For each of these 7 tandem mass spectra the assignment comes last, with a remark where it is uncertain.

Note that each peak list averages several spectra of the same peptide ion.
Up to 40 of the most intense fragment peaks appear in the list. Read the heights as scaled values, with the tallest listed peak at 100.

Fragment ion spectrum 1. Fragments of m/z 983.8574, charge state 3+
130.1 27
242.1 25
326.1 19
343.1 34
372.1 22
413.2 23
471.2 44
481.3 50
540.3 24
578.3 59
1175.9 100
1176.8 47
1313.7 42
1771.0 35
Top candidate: GPNMVTPEILKPDMIAPGVNILASWTGK [0.60]; or another sequence or form [0.40]
Peak assignments:
ion	m/z
y22++	1175.9
y5	578.3
b5-H2O	481.3
a5	471.2
y13	1313.7
y1-NH3	130.1
a4	372.1

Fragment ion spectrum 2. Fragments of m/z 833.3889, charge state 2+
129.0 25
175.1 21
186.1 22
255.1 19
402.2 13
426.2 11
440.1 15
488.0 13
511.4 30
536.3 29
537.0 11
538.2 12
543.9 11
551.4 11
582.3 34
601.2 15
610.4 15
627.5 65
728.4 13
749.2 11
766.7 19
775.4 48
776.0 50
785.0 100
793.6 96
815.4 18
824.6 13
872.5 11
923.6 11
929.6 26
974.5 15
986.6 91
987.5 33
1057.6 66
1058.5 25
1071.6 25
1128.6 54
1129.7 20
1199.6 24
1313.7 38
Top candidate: KGS[Phospho]GGAAAGGGSTPGANLR [0.99]
Matched intensity: 58%; Residues the ladder does not order: K1-G2, P14-A16, N17-L18
Peak assignments:
ion	m/z
y11	986.6
y12	1057.6
y6	627.5
y13	1128.6
y16	1313.7
b8-H3PO4	582.3
y11 iso1	987.5
b7-H3PO4	511.4
y10	929.6
y12 iso1	1058.5
y14	1199.6
b2	186.1
y1	175.1
y13 iso1	1129.7
b3-H3PO4	255.1
y8	815.4
y6-NH3	610.4
b6-H3PO4	440.1
y3	402.2
y7	728.4
precursor-H2O++	824.6
b6	538.2
y9	872.5
b11++	426.2

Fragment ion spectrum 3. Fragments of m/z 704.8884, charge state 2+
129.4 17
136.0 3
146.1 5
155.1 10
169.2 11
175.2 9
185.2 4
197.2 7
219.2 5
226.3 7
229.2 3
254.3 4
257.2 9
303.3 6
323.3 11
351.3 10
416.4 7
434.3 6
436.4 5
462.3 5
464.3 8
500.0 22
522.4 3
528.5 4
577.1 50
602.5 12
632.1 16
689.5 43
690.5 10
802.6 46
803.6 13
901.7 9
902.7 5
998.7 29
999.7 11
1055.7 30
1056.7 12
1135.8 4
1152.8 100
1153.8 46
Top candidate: GAQPGPVLSWLQR [0.99]
Matched intensity: 80%; Residues the ladder does not order: G1-Q3
Peak assignments:
ion	m/z
y10	1152.8
y10++	577.1
y10 iso1	1153.8
y6	802.6
y5	689.5
y9	1055.7
y8	998.7
y8++	500.0
y11-H2O++	632.1
y6 iso1	803.6
y4	602.5
y9 iso1	1056.7
y8 iso1	999.7
y5 iso1	690.5
y7	901.7
b3	257.2
y1	175.2
y3	416.4
y2	303.3
y7 iso1	902.7
y9++	528.5
y10-NH3	1135.8
a3	229.2

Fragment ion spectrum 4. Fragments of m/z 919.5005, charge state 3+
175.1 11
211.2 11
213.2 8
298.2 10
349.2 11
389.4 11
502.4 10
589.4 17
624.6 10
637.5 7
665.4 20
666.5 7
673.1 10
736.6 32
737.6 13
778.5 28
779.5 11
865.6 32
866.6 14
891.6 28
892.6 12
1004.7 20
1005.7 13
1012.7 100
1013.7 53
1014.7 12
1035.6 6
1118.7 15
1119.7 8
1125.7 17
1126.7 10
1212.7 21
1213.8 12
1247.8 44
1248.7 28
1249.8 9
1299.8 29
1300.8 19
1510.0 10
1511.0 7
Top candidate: IVEDAHILLNEPLSSIFEFSLTLR [0.99]
Matched intensity: 92%; Residues the ladder does not order: I1-V2, E3-H6, T22-L23
Peak assignments:
ion	m/z
y8	1012.7
y8 iso1	1013.7
b11	1247.8
y7	865.6
y6	736.6
y11	1299.8
b8	891.6
b7	778.5
b11 iso1	1248.7
y10	1212.7
b9	1004.7
b6	665.4
y11 iso1	1300.8
y9	1125.7
y5	589.4
b10	1118.7
y7 iso1	866.6
b9 iso1	1005.7
y6 iso1	737.6
b8 iso1	892.6
y10 iso1	1213.8
y1	175.1
b7 iso1	779.5
y3	389.4
y4	502.4
b12++	673.1
b11++	624.6
y13	1510.0
y9 iso1	1126.7
b10 iso1	1119.7
b2	213.2
y13 iso1	1511.0
a6	637.5
b6 iso1	666.5

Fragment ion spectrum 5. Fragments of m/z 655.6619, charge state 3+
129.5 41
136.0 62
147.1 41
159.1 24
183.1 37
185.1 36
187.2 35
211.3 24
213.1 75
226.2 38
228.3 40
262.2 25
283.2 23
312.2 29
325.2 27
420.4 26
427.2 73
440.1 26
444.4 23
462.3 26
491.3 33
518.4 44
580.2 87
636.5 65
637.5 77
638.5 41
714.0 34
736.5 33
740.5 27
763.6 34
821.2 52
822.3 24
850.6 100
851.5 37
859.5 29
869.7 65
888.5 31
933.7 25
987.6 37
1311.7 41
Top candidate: INPDVDPQVHPYVATGN[Deamidated]K [0.99]
Matched intensity: 46%; Residues the ladder does not order: I1-N2, P7-V9, P11-V13, T15-G16
Peak assignments:
ion	m/z
y8	850.6
y16+++	580.2
y16++	869.7
Imm-Y	136.0
y15++	821.2
y12	1311.7
y1	147.1
b2	228.3
y9	987.6
y8 iso1	851.5
y14++	763.6
y13++	714.0
y5	491.3
b3	325.2
y4	420.4
b4 or b8++	440.1
y2	262.2

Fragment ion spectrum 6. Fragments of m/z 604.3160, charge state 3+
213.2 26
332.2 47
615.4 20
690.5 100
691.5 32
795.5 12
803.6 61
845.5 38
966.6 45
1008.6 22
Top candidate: HGHIIGTEYLSDLVEK [0.90]
Matched intensity: 91%; Residues the ladder does not order: H1-H3, I4-G6, T7-E8, S11-K16
Peak assignments:
ion	m/z
y6	690.5
y7	803.6
b3	332.2
y8	966.6
b8	845.5
y6 iso1	691.5
b9	1008.6
b6	615.4

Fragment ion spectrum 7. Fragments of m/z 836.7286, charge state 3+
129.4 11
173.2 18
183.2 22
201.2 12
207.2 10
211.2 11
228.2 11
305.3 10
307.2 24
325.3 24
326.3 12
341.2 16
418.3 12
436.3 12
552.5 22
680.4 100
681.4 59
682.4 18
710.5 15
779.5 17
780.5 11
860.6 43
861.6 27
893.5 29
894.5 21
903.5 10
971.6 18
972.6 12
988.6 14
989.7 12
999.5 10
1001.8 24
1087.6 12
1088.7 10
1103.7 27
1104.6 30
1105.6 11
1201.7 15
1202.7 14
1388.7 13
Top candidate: FSDSIEHSIGSSASPINVPFEC[Carbamidomethyl]K [0.90]
Matched intensity: 45%; Residues the ladder does not order: F1-S8, I9-S14, P15-I16, P19-F20, C22-K23
Peak assignments:
ion	m/z
y5	680.4
y5 iso1	681.4
y7	893.5
y9	1103.7
y2	307.2
y9++	552.5
y7 iso1	894.5
y6	779.5
y8-H2O or a9	988.6
y3-H2O	418.3
y3	436.3
a2	207.2
b8	903.5

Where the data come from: Derived from Zea mays. MS/MS fragmentation: HCD. Expect fragment mass errors of up to 0.5 m/z.